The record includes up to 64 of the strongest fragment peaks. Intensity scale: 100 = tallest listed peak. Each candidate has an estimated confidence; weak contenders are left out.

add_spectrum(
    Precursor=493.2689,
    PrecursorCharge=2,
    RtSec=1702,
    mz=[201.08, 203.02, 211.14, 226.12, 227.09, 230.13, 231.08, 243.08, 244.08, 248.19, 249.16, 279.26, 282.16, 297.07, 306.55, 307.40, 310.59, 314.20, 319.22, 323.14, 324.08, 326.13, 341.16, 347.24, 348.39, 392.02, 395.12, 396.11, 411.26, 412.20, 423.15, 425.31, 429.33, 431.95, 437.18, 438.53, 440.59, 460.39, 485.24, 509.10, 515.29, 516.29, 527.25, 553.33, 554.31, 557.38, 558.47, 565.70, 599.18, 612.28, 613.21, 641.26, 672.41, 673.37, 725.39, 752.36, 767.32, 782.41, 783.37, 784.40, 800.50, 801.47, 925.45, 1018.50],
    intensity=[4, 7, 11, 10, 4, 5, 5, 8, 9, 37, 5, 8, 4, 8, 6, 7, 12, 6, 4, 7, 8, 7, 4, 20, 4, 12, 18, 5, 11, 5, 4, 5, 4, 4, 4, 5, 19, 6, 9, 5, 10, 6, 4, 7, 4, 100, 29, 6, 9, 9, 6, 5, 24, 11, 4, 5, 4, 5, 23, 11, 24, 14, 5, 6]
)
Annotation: 248.19 (y2) | 347.24 (y3) | 460.39 (y4) | 557.38 (y5) | 279.26 (y5^2+) | 672.41 (y6) | 800.50 (y7) | 314.20 (b3) | 429.33 (b4) | 230.13 (y2-18) | 782.41 (y7-18) | 783.37 (y7-17) | 297.07 (b3-17) | 411.26 (b4-18) | 485.24 (prec-17^2+) | 558.47 (y5 iso1) | 673.37 (y6 iso1) | 784.40 (y7-17 iso1) | 801.47 (y7 iso1)
Putative peptide: ANQDPLVTK
How sure: 99%
Other possibilities: n/a
PTMs: none; Chemical formula: C42H72N12O15; Monoisotopic mass: 984.5240 Da; Error: -0.8 ppm; Bond coverage: 6 of 8; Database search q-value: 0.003; Measured neutral mass: 984.523 Da; Cleavage: one end was not made by the enzyme; Residues the ladder does not order: A1-N2, T8-K9

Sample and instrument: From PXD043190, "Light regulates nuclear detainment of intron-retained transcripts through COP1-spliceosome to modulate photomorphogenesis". Material from Arabidopsis thaliana was analysed. Peptides were generated by digestion with trypsin. MS/MS on Orbitrap Fusion, fragmentation by HCD. Expect fragment mass errors of up to 0.5 m/z.